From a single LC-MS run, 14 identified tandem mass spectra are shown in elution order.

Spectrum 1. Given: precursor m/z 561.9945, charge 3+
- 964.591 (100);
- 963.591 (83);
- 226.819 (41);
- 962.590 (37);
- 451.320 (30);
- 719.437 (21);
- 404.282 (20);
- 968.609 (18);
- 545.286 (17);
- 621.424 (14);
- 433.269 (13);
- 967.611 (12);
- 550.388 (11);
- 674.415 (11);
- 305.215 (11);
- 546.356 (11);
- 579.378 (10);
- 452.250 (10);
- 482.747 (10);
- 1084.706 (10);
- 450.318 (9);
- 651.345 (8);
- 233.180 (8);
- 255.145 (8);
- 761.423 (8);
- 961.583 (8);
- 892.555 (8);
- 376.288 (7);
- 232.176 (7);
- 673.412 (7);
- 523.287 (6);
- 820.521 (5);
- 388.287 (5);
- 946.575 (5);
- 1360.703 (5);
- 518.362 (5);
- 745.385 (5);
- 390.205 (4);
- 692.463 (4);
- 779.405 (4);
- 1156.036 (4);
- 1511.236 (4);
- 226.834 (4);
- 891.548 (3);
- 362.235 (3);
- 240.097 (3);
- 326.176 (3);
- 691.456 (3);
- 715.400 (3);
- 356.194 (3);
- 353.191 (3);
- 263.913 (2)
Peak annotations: whole tag at 305.215 | y1 at 451.320 | b1 at 452.250 | b2 at 523.287 | y2 at 550.388 | y3 at 621.424 | b3 at 651.345 | b4 at 779.405
First choice: [TMTpro]-M[Oxidation]AQQQGVAVK[TMTpro]
Certainty: good, 90%
Runners-up: none in contention
Precursor mass error: -1.1 ppm
Intensity explained: 15%
Observed mass: 1682.962 Da
Stretches of unproven order: Q5-V7

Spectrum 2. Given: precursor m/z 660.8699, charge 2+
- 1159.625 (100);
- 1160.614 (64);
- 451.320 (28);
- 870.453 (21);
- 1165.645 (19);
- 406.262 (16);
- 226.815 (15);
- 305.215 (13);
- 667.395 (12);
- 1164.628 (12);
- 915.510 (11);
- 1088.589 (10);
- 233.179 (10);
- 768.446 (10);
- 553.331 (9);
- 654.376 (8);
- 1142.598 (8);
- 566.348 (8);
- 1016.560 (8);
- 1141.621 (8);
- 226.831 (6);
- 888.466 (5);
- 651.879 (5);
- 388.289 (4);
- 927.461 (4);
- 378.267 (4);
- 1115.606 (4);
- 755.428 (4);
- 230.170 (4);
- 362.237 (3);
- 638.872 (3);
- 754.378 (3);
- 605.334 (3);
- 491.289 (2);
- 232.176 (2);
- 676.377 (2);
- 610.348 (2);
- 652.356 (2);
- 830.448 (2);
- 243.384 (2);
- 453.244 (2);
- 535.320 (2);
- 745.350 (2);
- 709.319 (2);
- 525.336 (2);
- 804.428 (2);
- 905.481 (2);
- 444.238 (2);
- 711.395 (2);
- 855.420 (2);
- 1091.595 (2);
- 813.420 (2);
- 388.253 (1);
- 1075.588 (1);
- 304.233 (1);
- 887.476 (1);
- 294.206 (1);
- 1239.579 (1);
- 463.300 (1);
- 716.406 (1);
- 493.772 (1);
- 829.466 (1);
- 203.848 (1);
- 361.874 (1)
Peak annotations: whole tag at 305.215 | a1 at 463.300 | b1 at 491.289 | b2 at 605.334 | parent-NH3^2 at 652.356 | b3 at 676.377 | y7 at 716.406 | b4 at 804.428 | y8-NH3 at 813.420 | y8 at 830.448 | b5-H2O at 887.476 | b5-NH3 at 888.466 | b5 at 905.481 | b7 at 1075.588
First choice: [TMTpro]-WNAQTVAAR
Certainty: good, 90%
Runners-up: none in contention
Precursor mass error: -1.4 ppm
Intensity explained: 8%
Observed mass: 1319.725 Da
Stretches of unproven order: V6-A7, A8-R9

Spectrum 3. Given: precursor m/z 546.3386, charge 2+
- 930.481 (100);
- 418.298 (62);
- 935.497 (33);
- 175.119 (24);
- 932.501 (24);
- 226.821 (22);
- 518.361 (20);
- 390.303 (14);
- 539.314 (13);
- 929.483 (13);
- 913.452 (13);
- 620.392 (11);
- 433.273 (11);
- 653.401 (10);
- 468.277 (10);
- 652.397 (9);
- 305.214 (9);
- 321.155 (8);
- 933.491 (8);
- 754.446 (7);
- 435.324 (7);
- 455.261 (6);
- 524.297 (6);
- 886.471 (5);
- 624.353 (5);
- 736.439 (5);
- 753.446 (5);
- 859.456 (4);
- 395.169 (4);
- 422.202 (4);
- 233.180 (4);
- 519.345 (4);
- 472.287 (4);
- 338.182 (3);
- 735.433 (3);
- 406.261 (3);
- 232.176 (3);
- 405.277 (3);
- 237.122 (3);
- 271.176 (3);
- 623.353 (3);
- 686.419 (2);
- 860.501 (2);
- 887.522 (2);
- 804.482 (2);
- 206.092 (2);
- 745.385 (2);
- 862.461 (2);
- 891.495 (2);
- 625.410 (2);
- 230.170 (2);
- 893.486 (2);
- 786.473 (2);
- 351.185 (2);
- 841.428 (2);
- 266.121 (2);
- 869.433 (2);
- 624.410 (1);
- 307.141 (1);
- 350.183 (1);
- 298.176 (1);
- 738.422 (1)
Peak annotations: y1 at 175.119 | y2-NH3 at 271.176 | whole tag at 305.214 | b1 at 406.261 | y4-NH3 at 455.261 | y4 at 472.287 | b2 at 519.345 | b3 at 620.392 | y6 at 686.419 | b5-H2O at 786.473 | b5 at 804.482
First choice: [TMTpro]-TLTPSLR
Certainty: good, 90%
Runners-up: none in contention
Precursor mass error: -4.1 ppm
Intensity explained: 13%
Observed mass: 1090.663 Da
Stretches of unproven order: P4-S5

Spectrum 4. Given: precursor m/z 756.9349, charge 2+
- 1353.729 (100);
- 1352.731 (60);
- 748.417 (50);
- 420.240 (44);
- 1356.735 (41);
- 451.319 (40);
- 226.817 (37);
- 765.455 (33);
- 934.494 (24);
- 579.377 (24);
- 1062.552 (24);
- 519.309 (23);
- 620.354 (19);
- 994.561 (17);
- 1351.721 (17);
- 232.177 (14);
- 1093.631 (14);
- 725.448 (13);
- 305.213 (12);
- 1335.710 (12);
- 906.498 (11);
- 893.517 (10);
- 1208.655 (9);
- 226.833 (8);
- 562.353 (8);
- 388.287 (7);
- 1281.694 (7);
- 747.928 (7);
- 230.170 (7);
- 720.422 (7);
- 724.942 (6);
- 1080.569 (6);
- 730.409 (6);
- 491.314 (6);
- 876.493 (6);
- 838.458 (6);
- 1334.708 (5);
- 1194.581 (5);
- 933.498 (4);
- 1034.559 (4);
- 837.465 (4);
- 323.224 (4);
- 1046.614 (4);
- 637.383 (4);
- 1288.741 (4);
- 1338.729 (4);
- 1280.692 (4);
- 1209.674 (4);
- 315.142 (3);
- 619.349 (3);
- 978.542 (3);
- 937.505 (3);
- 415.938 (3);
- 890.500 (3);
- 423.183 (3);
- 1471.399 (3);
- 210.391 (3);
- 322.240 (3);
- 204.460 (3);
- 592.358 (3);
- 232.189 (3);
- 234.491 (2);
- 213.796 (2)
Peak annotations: whole tag at 305.213 | int. QW at 315.142 | b1 at 420.240 | y1 at 451.319 | a2 at 491.314 | b2 at 519.309 | y2-NH3 at 562.353 | y2 at 579.377 | a3 at 592.358 | b3 at 620.354 | a4 at 720.422 | b4-H2O at 730.409 | parent-H2O^2 at 747.928 | b4 at 748.417 | y3 at 765.455 | y4-NH3 at 876.493 | y4 at 893.517 | a5 at 906.498 | b5 at 934.494 | y5 at 994.561 | a6 at 1034.559 | b6 at 1062.552 | y6 at 1093.631
First choice: [TMTpro]-DVTQWQK[TMTpro]
Certainty: firm, 99%
Runners-up: none in contention
Precursor mass error: -2.7 ppm
Intensity explained: 48%
Observed mass: 1511.855 Da
Stretches of unproven order: none

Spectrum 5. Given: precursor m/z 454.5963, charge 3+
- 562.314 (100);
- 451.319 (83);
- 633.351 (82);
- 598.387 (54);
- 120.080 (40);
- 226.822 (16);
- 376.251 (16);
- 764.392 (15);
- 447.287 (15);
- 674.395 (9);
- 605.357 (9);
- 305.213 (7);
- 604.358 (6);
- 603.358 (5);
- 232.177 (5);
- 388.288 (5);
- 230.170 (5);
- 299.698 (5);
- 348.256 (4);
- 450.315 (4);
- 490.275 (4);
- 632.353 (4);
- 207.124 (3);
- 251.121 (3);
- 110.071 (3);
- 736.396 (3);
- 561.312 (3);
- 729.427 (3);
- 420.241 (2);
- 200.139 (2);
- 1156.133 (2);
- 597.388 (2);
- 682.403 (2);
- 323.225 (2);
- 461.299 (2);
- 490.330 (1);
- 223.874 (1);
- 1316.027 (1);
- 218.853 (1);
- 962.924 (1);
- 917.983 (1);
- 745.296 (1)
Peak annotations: F immonium at 120.080 | y2^2 at 299.698 | whole tag at 305.213 | a1 at 348.256 | b1 at 376.251 | b2 at 447.287 | y1 at 451.319 | b3 at 562.314 | y2 at 598.387 | a4 at 605.357 | b4 at 633.351 | y3 at 729.427 | a5 at 736.396 | b5 at 764.392
First choice: [TMTpro]-AADAMFK[TMTpro]
Certainty: firm, 99%
Runners-up: none in contention
Precursor mass error: +0.0 ppm
Intensity explained: 82%
Observed mass: 1360.767 Da
Stretches of unproven order: none

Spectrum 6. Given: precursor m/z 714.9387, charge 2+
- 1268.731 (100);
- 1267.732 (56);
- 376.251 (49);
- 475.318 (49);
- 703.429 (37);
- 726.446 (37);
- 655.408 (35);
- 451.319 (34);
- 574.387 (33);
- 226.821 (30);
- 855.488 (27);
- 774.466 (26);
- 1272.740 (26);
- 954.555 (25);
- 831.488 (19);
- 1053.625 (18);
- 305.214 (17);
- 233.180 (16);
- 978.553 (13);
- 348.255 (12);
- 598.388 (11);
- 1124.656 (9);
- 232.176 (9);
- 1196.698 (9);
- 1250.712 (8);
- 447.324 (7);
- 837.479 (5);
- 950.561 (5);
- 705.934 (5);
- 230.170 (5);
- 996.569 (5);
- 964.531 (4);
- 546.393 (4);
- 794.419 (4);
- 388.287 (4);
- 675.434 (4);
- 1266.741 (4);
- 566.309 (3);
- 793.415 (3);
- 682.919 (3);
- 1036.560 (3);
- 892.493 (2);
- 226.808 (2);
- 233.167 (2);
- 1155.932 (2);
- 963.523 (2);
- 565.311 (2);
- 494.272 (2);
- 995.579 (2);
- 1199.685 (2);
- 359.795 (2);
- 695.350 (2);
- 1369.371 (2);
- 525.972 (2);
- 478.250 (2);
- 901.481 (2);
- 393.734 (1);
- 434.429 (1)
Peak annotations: whole tag at 305.214 | a1 at 348.255 | b1 at 376.251 | a2 at 447.324 | y1 at 451.319 | b2 at 475.318 | a3 at 546.393 | b3 at 574.387 | y2 at 598.388 | y3 at 655.408 | a4 at 675.434 | b4 at 703.429 | parent-H2O^2 at 705.934 | y4 at 726.446 | b5 at 774.466 | b6 at 831.488 | y5-H2O at 837.479 | y5 at 855.488 | a7 at 950.561 | y6 at 954.555 | b7 at 978.553 | y7 at 1053.625
First choice: [TMTpro]-AVVEAGFK[TMTpro]
Certainty: firm, 99%
Runners-up: none in contention
Precursor mass error: -0.3 ppm
Intensity explained: 59%
Observed mass: 1427.863 Da
Stretches of unproven order: none

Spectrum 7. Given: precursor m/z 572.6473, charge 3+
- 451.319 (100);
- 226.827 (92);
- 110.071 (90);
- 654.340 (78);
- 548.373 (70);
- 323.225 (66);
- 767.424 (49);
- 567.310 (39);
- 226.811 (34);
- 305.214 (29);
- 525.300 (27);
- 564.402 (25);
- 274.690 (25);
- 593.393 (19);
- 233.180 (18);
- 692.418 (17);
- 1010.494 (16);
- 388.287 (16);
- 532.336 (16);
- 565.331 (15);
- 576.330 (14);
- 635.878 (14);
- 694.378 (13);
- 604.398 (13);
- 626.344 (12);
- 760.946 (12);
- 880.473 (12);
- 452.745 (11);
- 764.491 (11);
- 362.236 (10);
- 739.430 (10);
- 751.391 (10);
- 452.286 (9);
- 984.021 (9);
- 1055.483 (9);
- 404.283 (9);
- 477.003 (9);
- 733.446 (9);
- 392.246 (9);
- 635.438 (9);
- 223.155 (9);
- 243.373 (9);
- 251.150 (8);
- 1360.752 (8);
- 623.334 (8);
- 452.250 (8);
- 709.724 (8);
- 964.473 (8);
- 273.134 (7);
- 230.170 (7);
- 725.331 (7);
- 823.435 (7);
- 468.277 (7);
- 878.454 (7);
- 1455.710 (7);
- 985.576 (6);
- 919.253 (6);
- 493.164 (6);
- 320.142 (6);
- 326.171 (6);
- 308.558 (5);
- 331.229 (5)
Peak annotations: y2^2 at 274.690 | whole tag at 305.214 | y3^2 at 331.229 | y1 at 451.319 | b1 at 452.286 | y2 at 548.373 | b2 at 567.310 | b4 at 751.391 | b7 at 1055.483
First choice: [TMTpro]-FDPSSGC[Carbamidomethyl]LPK[TMTpro]
Certainty: firm, 99%
Runners-up: none in contention
Precursor mass error: -0.5 ppm
Intensity explained: 25%
Observed mass: 1714.920 Da
Stretches of unproven order: P3-S4, S5-C7

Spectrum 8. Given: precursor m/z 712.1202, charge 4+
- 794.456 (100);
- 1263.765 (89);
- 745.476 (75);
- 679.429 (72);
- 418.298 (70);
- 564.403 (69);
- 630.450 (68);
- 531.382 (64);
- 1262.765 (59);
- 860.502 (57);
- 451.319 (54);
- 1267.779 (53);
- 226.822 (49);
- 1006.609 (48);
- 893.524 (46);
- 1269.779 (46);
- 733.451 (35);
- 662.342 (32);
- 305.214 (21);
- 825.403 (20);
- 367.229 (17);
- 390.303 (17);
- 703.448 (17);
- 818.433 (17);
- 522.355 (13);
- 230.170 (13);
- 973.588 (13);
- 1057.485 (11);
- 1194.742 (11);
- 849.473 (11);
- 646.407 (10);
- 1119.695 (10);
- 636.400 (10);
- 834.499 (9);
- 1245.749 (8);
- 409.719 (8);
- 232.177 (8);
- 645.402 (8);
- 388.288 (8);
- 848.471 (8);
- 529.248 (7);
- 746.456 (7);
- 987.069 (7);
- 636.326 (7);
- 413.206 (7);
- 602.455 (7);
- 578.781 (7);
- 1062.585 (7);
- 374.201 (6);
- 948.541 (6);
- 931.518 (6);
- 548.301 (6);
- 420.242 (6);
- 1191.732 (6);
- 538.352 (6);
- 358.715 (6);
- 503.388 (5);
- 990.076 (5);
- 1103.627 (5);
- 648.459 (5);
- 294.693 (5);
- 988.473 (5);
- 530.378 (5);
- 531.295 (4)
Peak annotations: whole tag at 305.214 | y4-NH3^2 at 358.715 | y4^2 at 367.229 | b1 at 420.242 | y1 at 451.319 | y2 at 522.355 | b2 at 548.301 | y3 at 636.400 | b3 at 662.342 | y4 at 733.451 | b4 at 825.403 | y5 at 834.499 | b5 at 988.473 | b6-H2O at 1057.485
First choice: [TMTpro]-DQNYYSVAVNAGYYVTPNAK[TMTpro]
Certainty: good, 90%
Runners-up: none in contention
Precursor mass error: -2.2 ppm
Intensity explained: 16%
Observed mass: 2844.452 Da
Stretches of unproven order: S6-V15

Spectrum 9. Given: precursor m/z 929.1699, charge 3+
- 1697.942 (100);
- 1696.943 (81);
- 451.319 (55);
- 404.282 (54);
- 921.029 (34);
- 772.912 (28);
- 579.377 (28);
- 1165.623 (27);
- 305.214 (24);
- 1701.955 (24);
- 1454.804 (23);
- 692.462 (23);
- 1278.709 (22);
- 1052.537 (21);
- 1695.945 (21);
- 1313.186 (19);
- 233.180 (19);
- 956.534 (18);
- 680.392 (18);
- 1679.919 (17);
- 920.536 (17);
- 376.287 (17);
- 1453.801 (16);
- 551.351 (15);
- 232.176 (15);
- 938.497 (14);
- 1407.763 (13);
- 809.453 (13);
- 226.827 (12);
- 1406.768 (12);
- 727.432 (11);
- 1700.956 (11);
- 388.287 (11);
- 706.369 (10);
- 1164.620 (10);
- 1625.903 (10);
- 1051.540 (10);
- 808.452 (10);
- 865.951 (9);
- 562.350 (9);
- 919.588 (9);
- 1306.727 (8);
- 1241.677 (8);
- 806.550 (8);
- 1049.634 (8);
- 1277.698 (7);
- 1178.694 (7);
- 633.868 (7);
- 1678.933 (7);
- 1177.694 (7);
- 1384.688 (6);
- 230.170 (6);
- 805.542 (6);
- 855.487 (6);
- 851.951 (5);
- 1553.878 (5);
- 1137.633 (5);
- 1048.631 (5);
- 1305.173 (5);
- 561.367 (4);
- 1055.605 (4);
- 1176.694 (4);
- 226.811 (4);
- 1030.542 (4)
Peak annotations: whole tag at 305.214 | y1 at 451.319 | y2-H2O at 562.350 | b6^2 at 633.868 | b4 at 706.369 | y3 at 727.432 | b8^2 at 772.912 | y4 at 855.487 | b9^2 at 865.951 | y5 at 956.534 | y6 at 1055.605 | y7 at 1241.677
First choice: [TMTpro]-GQTDK[TMTpro]QYDWVTQFEK[TMTpro]
Certainty: firm, 99%
Runners-up: none in contention
Precursor mass error: -0.9 ppm
Intensity explained: 18%
Observed mass: 2784.488 Da
Stretches of unproven order: G1-D4, K5-Q6, Y7-D8, F13-E14
Looks chimeric with: [TMTpro]-VFEQENLLQK[TMTpro]/2 at m/z 928.54, with b2 at 551.351 | y2 at 579.377 | b3 at 680.392 | y3 at 692.462 | y4 at 805.542 | b4 at 808.452 | y5 at 919.588 | y6 at 1048.631 | b6 at 1051.540 | b7 at 1164.620 | y7 at 1176.694 | b8 at 1277.698

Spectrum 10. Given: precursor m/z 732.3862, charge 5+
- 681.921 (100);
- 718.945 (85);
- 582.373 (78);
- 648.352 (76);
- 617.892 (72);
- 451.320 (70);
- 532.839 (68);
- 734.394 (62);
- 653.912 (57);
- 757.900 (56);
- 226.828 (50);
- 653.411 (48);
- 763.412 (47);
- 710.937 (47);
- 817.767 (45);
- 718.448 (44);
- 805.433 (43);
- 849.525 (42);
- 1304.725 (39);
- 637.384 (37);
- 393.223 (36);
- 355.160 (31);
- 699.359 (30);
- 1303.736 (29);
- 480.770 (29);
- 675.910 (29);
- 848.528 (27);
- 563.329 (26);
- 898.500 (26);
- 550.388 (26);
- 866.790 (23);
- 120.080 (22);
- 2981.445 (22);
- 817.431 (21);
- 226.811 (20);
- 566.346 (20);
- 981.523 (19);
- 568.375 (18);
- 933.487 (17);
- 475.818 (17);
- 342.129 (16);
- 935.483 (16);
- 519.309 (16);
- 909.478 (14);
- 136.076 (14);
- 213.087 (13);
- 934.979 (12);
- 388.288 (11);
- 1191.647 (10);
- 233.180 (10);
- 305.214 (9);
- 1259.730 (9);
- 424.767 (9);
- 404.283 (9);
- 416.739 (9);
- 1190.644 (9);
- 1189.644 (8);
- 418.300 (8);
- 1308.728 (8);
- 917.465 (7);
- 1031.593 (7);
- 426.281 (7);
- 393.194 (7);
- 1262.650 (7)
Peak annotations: F immonium at 120.080 | Y immonium at 136.076 | whole tag at 305.214 | y3 at 393.223 | b1 at 404.283 | b2 at 519.309 | y5 at 563.329 | b3 at 648.352 | y7 at 734.394 | y8 at 805.433 | b16^3 at 817.431 | b16^3 iso1 at 817.767 | b11^2 at 898.500 | y9 at 933.487 | b9 at 1262.650
First choice: [TMTpro]-VDEIATDVDK[TMTpro]TPHAWYFQQAGNGIFAR
Certainty: good, 90%
Runners-up: none in contention
Precursor mass error: +2.0 ppm
Intensity explained: 23%
Observed mass: 3656.895 Da
Stretches of unproven order: I4-D9, K10-T11, P12-Y16, F17-Q18, G21-N22, G23-I24, F25-R27

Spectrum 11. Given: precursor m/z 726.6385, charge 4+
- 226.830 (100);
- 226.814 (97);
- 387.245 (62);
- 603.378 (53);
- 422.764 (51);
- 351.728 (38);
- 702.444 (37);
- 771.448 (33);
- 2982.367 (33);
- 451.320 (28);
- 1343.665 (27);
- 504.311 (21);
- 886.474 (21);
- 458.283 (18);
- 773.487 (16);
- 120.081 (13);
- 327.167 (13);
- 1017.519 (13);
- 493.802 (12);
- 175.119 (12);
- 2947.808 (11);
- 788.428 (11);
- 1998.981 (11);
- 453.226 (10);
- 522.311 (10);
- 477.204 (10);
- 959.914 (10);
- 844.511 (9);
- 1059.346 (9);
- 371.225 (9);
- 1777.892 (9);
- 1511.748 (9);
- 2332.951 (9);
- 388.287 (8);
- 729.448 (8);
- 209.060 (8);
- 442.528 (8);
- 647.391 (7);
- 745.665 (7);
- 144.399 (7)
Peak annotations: F immonium at 120.081 | y1 at 175.119 | int. APSA at 327.167 | b2 at 504.311 | b3 at 603.378 | b4 at 702.444 | y7 at 771.448 | b5 at 773.487 | b6 at 844.511 | y8 at 886.474 | y9 at 1017.519 | y13 at 1343.665
First choice: [TMTpro]-QAVVAAAAGADFIAPSAAMDGQVQAIR
Certainty: good, 90%
Runners-up: none in contention
Precursor mass error: -1.6 ppm
Intensity explained: 31%
Observed mass: 2902.525 Da
Stretches of unproven order: Q1-A2, A7-A14, P15-A18, G21-I26

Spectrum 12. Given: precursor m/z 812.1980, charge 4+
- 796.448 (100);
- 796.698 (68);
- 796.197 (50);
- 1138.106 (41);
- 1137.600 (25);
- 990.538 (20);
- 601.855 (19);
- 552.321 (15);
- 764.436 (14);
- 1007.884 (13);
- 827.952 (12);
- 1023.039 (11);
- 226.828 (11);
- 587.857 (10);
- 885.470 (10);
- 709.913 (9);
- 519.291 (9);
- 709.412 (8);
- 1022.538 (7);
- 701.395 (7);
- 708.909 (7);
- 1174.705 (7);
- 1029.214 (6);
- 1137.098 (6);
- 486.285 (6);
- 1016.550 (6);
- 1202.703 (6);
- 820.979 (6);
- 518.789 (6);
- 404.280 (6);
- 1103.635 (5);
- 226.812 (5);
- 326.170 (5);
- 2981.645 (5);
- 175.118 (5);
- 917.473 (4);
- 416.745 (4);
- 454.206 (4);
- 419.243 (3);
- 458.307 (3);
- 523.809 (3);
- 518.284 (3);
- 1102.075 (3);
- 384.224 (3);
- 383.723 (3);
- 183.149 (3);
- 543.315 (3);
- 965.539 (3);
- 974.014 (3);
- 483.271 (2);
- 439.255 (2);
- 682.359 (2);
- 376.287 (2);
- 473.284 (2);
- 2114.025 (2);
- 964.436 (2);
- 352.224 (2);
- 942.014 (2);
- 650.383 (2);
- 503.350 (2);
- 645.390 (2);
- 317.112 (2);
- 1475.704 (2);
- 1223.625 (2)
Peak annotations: y1 at 175.118 | b3^2 at 352.224 | b4^2 at 416.745 | b5^2 at 473.284 | y8-CH4SO^2 at 486.285 | y8^2 at 518.284 | b6^2 at 523.809 | b7-H2O^2 at 543.315 | b7^2 at 552.321 | b8^2 at 601.855 | b9^2 at 650.383 | b11^2 at 764.436 | parent-CH4SO^4 at 796.197 | parent-CH4SO^4 iso1 at 796.448 | parent-CH4SO^4 iso2 at 796.698 | b12^2 at 820.979 | y16-CH4SO^2 at 885.470 | y16^2 at 917.473 | y17-CH4SO^2 at 942.014 | y17^2 at 974.014 | y18-CH4SO^2 at 990.538 | y18^2 at 1022.538 | y18^2 iso1 at 1023.039 | b7 at 1103.635 | a8 at 1174.705 | b8 at 1202.703 | y13-NH3 at 1475.704
First choice: [TMTpro]-RIEELTGVPIDIISTGPDRTETM[Oxidation]ILR
Certainty: good, 90%
Runners-up: none in contention
Precursor mass error: -1.0 ppm
Intensity explained: 61%
Observed mass: 3244.763 Da
Stretches of unproven order: R1-E3, I13-D18, R19-L25

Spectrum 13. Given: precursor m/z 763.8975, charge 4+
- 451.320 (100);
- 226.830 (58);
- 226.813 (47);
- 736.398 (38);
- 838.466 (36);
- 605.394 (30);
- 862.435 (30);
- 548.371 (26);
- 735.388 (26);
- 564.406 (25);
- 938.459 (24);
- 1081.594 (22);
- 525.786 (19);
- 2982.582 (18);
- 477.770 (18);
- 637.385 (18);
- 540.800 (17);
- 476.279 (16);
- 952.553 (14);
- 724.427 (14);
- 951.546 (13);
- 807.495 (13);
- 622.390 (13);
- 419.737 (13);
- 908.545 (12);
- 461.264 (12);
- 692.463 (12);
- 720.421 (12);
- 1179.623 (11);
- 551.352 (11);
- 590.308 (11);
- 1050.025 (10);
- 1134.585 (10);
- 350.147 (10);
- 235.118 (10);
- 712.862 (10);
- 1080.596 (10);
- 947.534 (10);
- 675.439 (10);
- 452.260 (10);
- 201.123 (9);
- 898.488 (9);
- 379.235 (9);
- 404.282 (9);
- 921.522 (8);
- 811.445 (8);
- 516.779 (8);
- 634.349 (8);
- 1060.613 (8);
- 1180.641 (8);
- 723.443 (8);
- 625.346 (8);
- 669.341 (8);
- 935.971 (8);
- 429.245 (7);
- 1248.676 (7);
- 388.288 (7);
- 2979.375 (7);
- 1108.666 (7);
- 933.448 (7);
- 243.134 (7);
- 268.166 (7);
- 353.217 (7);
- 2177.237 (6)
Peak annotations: int. DPH at 350.147 | y5^2 at 429.245 | y1 at 451.320 | y6^2 at 477.770 | y3 at 605.394 | b8^2 at 669.341 | b9^2 at 712.862 | y4 at 720.421 | b12^2 at 862.435 | b13^2 at 935.971 | b15^2 at 1050.025
First choice: [TMTpro]-RTEWMVTESLADFLDPHDPGK[TMTpro]
Certainty: good, 85%
Runners-up: [TMTpro]-RTEWMVTESLADFLDPHDGPK[TMTpro] (speculative, 5%)
Precursor mass error: -0.4 ppm
Intensity explained: 24%
Observed mass: 3051.561 Da
Stretches of unproven order: R1-E8, L10-D12, L14-D15, P19-G20
Looks chimeric with: [TMTpro]-VFATDLEVSLTDQIK[TMTpro]/3 at m/z 763.11, with b2 at 551.352 | y2 at 564.406 | b3 at 622.390 | y3 at 692.463 | y4 at 807.495 | b5 at 838.466 | b6 at 951.546 | b7 at 1080.596

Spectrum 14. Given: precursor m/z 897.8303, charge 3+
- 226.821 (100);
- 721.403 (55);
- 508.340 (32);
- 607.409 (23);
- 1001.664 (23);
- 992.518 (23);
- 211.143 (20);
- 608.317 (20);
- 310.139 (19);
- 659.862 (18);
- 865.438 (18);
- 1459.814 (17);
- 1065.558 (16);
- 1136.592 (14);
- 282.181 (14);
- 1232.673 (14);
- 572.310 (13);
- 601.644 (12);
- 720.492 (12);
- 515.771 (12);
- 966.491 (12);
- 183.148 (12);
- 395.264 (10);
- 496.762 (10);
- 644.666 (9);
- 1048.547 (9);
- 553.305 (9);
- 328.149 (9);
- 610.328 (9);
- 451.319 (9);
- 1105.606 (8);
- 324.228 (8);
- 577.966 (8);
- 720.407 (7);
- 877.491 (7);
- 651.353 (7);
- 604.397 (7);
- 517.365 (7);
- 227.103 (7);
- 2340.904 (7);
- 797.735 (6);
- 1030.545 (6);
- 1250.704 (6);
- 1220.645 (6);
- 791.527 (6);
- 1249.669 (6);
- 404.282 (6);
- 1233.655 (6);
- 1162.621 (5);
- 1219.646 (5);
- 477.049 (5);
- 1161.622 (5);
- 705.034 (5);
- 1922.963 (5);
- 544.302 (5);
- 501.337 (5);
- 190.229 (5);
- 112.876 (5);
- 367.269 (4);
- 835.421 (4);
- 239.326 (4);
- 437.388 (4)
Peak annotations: int. LAP at 282.181 | int. PET-H2O at 310.139 | int. PLI at 324.228 | int. PET at 328.149 | int. LAPL at 395.264 | b3 at 608.317 | b4 at 721.403 | y7 at 865.438 | y8 at 966.491 | b7-H2O at 1030.545 | b7 at 1048.547 | y9 at 1065.558 | y10 at 1136.592 | b8 at 1161.622 | b8 iso1 at 1162.621 | b9 at 1232.673 | y11 at 1249.669 | y13 at 1459.814
First choice: [TMTpro]-TSDIPETLAPLIAVTPSTELYR
Certainty: good, 90%
Runners-up: none in contention
Precursor mass error: -0.5 ppm
Intensity explained: 34%
Observed mass: 2690.469 Da
Stretches of unproven order: T1-D3, P5-T7, P10-L11, P16-R22
Looks chimeric with: [TMTpro]-VLSGTDDLNVASDVPLALVGK[TMTpro]/3 at m/z 897.85, with y1 at 451.319 | y2 at 508.340 | b2 at 517.365 | b3 at 604.397 | y3 at 607.409 | y4 at 720.492 | y5 at 791.527 | b6 at 877.491 | b7 at 992.518 | y7 at 1001.664 | b8 at 1105.606 | b9 at 1219.646

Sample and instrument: Proteins were digested with trypsin. Run on Orbitrap Fusion Lumos.